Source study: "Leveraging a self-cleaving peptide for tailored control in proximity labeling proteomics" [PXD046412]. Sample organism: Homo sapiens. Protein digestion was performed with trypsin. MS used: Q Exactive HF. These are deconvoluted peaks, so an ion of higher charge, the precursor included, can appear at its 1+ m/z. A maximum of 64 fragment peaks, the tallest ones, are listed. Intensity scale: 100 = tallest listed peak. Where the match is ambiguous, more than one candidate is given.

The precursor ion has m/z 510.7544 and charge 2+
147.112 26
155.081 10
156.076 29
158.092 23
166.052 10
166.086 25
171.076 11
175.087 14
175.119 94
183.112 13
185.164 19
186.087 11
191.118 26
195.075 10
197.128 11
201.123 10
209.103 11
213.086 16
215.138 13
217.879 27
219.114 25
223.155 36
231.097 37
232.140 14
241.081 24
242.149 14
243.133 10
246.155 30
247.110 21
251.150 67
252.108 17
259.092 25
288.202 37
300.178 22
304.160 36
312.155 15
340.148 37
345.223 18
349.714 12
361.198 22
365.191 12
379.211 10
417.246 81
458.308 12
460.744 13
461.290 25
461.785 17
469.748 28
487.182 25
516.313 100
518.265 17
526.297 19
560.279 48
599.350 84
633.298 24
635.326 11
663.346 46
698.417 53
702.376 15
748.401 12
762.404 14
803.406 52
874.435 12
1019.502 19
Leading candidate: EEVM(ox)VLER, 0.99
Modified residues: oxidation on M4; Precursor error: -1.5 ppm; Bond coverage: 6 of 7; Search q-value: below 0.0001; Source protein: Cyclin-K (CCNK, O75909); Protein positions: 138-145; Protein's organism: Homo sapiens; Observed mass: 1019.494 Da; Stretches of unproven order: none
Labelled peaks:
158.092,y1-NH3
175.119,y1
231.097,a2
241.081,b2-H2O
259.092,b2
304.160,y2
340.148,b3-H2O
417.246,y3
487.182,b4-H2O
516.313,y4
599.350,y5-CH4SO
663.346,y5
698.417,y6-CH4SO
874.435,y7-NH3